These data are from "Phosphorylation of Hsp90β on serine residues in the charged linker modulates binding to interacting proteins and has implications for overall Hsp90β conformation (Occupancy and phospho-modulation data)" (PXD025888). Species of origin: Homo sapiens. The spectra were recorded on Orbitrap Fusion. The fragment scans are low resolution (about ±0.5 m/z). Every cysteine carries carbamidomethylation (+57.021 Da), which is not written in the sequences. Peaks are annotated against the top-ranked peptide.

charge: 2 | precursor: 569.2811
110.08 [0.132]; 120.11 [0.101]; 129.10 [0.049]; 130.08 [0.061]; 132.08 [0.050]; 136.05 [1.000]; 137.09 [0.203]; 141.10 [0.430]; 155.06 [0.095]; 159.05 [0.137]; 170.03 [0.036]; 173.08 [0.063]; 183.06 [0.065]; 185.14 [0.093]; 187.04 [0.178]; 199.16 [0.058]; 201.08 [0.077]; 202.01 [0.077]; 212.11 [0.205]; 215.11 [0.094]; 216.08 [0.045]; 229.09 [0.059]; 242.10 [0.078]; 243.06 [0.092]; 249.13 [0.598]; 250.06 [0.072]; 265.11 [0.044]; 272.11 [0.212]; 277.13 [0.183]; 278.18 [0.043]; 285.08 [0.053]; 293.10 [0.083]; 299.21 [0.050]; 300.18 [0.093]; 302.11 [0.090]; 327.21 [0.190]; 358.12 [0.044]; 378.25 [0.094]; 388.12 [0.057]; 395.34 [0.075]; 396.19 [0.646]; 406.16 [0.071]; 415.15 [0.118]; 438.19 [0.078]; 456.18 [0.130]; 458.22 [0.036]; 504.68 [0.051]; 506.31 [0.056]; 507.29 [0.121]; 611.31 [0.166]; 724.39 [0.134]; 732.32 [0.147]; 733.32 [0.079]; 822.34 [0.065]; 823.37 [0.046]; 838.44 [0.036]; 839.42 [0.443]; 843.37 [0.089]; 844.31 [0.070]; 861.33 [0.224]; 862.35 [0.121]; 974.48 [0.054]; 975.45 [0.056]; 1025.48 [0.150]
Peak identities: 155.06 is y1, 212.11 is y2, 249.13 is a2, 277.13 is b2, 285.08 is y5^2+, 327.21 is y3, 378.25 is a3, 388.12 is b3-18, 406.16 is b3, 438.19 is y4-18, 456.18 is y4, 732.32 is y6, 733.32 is y6 M+1, 843.37 is y7-18, 861.33 is y7, 862.35 is y7 M+1, 974.48 is y8
Rank 1: YLEYLEDGK(+8.01), probability 99%
Mods: a heavy SILAC label on K9
Error: -0.4 ppm
Explained intensity: 29%
Measured neutral mass: 1136.548 Da
Order taken from the database: none